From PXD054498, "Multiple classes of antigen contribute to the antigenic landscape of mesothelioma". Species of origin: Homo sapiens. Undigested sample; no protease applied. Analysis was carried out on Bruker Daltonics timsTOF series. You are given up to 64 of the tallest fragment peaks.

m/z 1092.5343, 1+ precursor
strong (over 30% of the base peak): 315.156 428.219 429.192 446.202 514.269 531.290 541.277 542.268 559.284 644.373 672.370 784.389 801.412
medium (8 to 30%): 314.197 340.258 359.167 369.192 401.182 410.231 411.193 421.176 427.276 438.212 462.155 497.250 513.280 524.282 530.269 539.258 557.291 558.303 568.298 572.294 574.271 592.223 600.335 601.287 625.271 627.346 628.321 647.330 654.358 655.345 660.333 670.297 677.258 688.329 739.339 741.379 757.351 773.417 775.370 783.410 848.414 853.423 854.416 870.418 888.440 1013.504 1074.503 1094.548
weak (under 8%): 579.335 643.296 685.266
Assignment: IMNSLIESW
Est. probability: 0.99
Elemental formula: C49H77N11O15S; Error: -4.7 ppm; Intensity explained: 48%; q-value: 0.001; Source protein: E3 ubiquitin-protein ligase UBR2 (UBR2, Q8IWV8); Order not shown by the fragments: I1-M2
Marked peaks: 559.284 b5; 541.277 b5-H2O; 446.202 b4; 531.290 a5; 672.370 b6; 801.412 b7; 784.389 b7-NH3; 542.268 b5-NH3; 644.373 a6; 655.345 b6-NH3; 888.440 b8; 1074.503 precursor-H2O; 870.418 b8-H2O; 773.417 a7; 654.358 b6-H2O; 421.176 y3; 783.410 b7-H2O; 647.330 y5; 359.167 b3; 848.414 y7